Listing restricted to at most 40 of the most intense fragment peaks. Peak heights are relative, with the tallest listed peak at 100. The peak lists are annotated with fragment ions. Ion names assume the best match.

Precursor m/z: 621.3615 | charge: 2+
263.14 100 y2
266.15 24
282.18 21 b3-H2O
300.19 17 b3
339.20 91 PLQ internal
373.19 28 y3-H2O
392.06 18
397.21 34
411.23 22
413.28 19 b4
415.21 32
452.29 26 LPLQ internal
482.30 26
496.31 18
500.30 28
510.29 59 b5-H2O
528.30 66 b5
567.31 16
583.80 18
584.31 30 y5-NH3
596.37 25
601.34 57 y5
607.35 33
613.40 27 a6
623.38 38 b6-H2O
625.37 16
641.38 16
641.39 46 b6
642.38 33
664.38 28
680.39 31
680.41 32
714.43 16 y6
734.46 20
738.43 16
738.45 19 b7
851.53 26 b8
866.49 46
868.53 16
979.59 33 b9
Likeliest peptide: LSVLDLPLQPF
Certainty: high, 99%
Modifications: none; Molecular formula: C60H96N12O16; Calculated monoisotopic mass: 1240.7067 Da; Mass error: +1.4 ppm; Backbone bonds with an ion: 7 of 10; From protein: Synaptotagmin-12 (SYT12, Q8IV01); Protein positions: 258-268; Peptide ends: one end was not made by the enzyme

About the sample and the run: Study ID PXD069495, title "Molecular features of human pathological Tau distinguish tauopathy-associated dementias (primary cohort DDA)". Source organism: Homo sapiens. Conditions of this sample: material: cerebral cortex; clinical group: Alzheimer disease; extract: sarkosyl-insoluble fraction. Protein digestion was performed with trypsin. Instrument of acquisition: timsTOF Pro.